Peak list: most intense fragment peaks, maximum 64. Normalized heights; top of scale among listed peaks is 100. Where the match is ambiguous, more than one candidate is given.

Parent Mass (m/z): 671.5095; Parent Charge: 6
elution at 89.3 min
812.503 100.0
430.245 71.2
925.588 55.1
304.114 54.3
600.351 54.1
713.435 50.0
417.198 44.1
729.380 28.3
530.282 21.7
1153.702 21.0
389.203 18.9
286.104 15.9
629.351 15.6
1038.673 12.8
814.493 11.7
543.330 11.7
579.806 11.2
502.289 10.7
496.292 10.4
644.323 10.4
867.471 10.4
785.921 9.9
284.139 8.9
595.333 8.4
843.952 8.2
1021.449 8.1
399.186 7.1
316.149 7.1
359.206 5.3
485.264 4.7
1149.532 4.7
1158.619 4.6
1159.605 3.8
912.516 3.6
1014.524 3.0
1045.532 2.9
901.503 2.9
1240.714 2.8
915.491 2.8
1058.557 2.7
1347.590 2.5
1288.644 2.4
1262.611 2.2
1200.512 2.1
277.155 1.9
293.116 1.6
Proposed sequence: ALKDFVASIDATYAKQYEEFYIGLEGSFGSKHVSPR, probability 0.60
Precursor neutral mass: 4023.013 Da
Fragment annotation:
812.503 100.0 [unassigned]
430.245 71.2 [unassigned]
925.588 55.1 [unassigned]
304.114 54.3 [unassigned]
600.351 54.1 [unassigned]
713.435 50.0 [unassigned]
417.198 44.1 [unassigned]
729.380 28.3 [y(14)++]
530.282 21.7 [unassigned]
1153.702 21.0 [unassigned]
389.203 18.9 [unassigned]
286.104 15.9 [unassigned]
629.351 15.6 [unassigned]
1038.673 12.8 [unassigned]
814.493 11.7 [unassigned]
543.330 11.7 [unassigned]
579.806 11.2 [y(11)++]
502.289 10.7 [unassigned]
496.292 10.4 [unassigned]
644.323 10.4 [y(12)++]
867.471 10.4 [y(8)]
785.921 9.9 [y(15)++]
284.139 8.9 [unassigned]
595.333 8.4 [y(5)]
843.952 8.2 [unassigned]
1021.449 8.1 [unassigned]
399.186 7.1 [unassigned]
316.149 7.1 [unassigned]
359.206 5.3 [y(3)]
485.264 4.7 [unassigned]
1149.532 4.7 [unassigned]
1158.619 4.6 [y(11)]
1159.605 3.8 [unassigned]
912.516 3.6 [unassigned]
1014.524 3.0 [unassigned]
1045.532 2.9 [unassigned]
901.503 2.9 [unassigned]
1240.714 2.8 [unassigned]
915.491 2.8 [unassigned]
1058.557 2.7 [unassigned]
1347.590 2.5 [unassigned]
1288.644 2.4 [unassigned]
1262.611 2.2 [unassigned]
1200.512 2.1 [unassigned]
277.155 1.9 [unassigned]
293.116 1.6 [unassigned]
Probably co-isolated: TSDLIVLGLPWK/2 at m/z 671.39, with 304.114 [b(3)], 417.198 [b(4)], 430.245 [y(3)], 530.282 [b(5)], 543.330 [y(4)], 600.351 [y(5)], 629.351 [b(6)], 713.435 [y(6)], 812.503 [y(7)], 925.588 [y(8)], 1038.673 [y(9)], 1153.702 [y(10)]

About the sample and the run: Sample organism: Mus musculus. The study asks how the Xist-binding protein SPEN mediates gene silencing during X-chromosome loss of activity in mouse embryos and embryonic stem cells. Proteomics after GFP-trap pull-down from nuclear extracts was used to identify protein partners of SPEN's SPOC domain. The sample: material: nuclear extract; extract: GFP-trap immunoprecipitate. Proteins were cut into peptides with trypsin. Instrument: Q Exactive HF-X, HCD.